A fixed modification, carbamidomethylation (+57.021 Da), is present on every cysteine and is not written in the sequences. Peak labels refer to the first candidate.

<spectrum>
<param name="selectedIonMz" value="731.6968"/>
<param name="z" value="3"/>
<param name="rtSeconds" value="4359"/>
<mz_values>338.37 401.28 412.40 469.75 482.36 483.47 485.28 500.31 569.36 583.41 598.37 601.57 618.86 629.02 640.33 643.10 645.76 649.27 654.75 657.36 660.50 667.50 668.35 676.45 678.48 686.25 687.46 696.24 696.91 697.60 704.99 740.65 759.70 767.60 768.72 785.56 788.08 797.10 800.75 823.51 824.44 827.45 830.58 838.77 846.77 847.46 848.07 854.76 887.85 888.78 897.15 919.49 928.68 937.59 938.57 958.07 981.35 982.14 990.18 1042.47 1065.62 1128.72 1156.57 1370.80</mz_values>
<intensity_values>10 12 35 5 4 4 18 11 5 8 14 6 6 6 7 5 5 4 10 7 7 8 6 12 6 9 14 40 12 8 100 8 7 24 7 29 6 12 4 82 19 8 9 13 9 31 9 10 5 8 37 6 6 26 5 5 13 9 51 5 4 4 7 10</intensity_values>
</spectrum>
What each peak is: [(338.37, "y2"), (485.28, "y3"), (598.37, "y4"), (823.51, "y6"), (412.40, "y6++"), (937.59, "y7"), (1065.62, "y8"), (618.86, "y10++"), (676.45, "y11++"), (704.99, "y12++"), (740.65, "y13++"), (797.10, "y14++"), (847.46, "y15++"), (897.15, "y16++"), (990.18, "y17++"), (401.28, "b3"), (500.31, "b4"), (601.57, "b5"), (785.56, "b7"), (1128.72, "b11"), (629.02, "b12++"), (1370.80, "b13"), (686.25, "b13++"), (928.68, "b17++"), (667.50, "y11-H2O++"), (788.08, "y14-H2O++"), (482.36, "b4-H2O"), (583.41, "b5-H2O"), (767.60, "b7-H2O"), (768.72, "b7-H2O isotope"), (824.44, "y6 isotope"), (938.57, "y7 isotope")]
Ranked matches:
  TLWVTLAGDGNQNPQLM(ox)YR 99%
PTMs: oxidation on M17
Formula: C96H149N27O30S
Theoretical neutral mass: 2192.0684 Da
Precursor error: +0.1 ppm
Bonds covered: 14 of 18
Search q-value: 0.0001
Observed mass: 2192.069 Da
Residues the ladder does not order: T1-L2, G10-N11, P14-Q15, Y18-R19

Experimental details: This one is from Gallus gallus. Sample details: material: spermatozoa. The proteins had been digested by trypsin. Mass spectrometer: LTQ Orbitrap Velos. The fragment scans are low resolution (about ±0.5 m/z).